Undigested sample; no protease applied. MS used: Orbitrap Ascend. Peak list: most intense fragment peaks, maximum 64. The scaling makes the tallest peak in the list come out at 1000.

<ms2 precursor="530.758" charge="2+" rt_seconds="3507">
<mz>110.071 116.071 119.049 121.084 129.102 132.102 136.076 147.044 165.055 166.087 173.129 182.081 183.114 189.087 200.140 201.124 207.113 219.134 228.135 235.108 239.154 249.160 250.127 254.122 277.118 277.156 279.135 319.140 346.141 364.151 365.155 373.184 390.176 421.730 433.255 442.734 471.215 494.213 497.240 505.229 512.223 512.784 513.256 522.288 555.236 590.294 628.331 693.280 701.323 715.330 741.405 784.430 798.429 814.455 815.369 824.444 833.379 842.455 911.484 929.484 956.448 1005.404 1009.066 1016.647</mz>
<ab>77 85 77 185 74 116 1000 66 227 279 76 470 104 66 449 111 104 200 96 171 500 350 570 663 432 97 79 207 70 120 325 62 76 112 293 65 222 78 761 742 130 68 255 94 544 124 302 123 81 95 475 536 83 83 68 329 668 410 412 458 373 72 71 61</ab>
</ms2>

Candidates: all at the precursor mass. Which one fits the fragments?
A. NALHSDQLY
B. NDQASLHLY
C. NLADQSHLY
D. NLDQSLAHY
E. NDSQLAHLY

Which one? D, NLDQSLAHY. Matched b and y ions per candidate: 1 for A, 1 for B, 3 for C, 7 for D and 1 for E.

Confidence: almost certain
Peaks accounted for: 136.076 Imm-Y | 833.379 y7 | 182.081 y1 | 200.140 a2 | 471.215 b4 | 319.140 y2 | 590.294 y5 | 228.135 b2 | 701.323 y6-NH3 | 110.071 Imm-H | 390.176 y3 | 815.369 y7-H2O
Probably co-isolated: YLRPPNTSL, 2+, precursor 530.79. Ions: 132.102 y1 | 219.134 y2 | 277.156 b2 | 433.255 b3 | 628.331 y6 | 741.405 b6 | 784.430 y7 | 842.455 b7 | 929.484 b8